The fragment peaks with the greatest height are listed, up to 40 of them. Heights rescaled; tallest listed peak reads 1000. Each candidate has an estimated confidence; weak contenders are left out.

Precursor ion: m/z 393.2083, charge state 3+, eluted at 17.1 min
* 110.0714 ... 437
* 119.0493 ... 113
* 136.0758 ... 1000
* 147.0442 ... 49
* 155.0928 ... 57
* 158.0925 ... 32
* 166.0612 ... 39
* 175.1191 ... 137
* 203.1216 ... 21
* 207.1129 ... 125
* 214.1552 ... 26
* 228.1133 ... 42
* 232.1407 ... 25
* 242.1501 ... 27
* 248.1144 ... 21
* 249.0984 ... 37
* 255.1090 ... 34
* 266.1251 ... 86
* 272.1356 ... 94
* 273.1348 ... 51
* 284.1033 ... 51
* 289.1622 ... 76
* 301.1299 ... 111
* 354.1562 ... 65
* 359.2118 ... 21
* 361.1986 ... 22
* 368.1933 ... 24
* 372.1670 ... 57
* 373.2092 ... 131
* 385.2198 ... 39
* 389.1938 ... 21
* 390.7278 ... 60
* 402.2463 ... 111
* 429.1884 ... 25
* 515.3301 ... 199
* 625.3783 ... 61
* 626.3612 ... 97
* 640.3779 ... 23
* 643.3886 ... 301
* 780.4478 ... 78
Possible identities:
1. YAYHQLLNR (prob. 99%)
Mods: none
Molecular formula: C54H80N16O14
Theoretical neutral mass: 1176.6040 Da
Precursor mass error: -0.8 ppm
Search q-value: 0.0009
Measured neutral mass: 1176.603 Da
Termini: one end was not made by the enzyme
Order not fixed by the main ion series: Y1-Y3
Identified fragments:
136.0758 Imm-Y
110.0714 Imm-H
643.3886 y5
515.3301 y4
175.1191 y1
207.1129 a2
301.1299 internal-YH
402.2463 y3
626.3612 y5-NH3
272.1356 y2-NH3
266.1251 internal-HQ
780.4478 y6
289.1622 y2
390.7278 y6 2+
372.1670 internal-AYH
273.1348 internal-YH-CO
385.2198 y3-NH3
158.0925 y1-NH3
242.1501 internal-QL
214.1552 internal-QL-CO
429.1884 internal-YHQ

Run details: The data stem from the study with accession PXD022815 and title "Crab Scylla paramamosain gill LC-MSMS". Sample from Scylla paramamosain. Peptides were produced with trypsin as the protease. The measurements used Orbitrap Fusion Lumos as the mass spectrometer and HCD for fragmentation.